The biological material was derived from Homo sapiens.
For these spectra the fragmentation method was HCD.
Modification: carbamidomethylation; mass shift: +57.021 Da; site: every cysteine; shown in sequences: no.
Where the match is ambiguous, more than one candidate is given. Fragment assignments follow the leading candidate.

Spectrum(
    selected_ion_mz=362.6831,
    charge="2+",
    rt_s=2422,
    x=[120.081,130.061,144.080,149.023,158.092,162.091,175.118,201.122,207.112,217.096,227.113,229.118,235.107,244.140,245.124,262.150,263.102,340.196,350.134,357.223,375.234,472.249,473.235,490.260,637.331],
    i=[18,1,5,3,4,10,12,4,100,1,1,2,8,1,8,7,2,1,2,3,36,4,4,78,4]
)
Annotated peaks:
mz,ion
175.118,y1 +R
262.150,y2 +S
375.234,y3 +L
490.260,y4 +D
637.331,y5 +F
235.107,b2 +SF
350.134,b3 +D
158.092,y1-NH3
244.140,y2-H2O
245.124,y2-NH3
357.223,y3-H2O
472.249,y4-H2O
473.235,y4-NH3
217.096,b2-H2O
207.112,a2
201.122,LS internal
229.118,DL internal
263.102,FD internal
120.081,imm(F)
First choice: SFDLSR - 0.99
Modifications: none
Molecular formula: C31H49N9O11
Theoretical neutral mass: 723.3552 Da
Mass error: -4.8 ppm
Intensity explained: 93%
Cleavages seen: 5 of 5
Neutral mass: 723.352 Da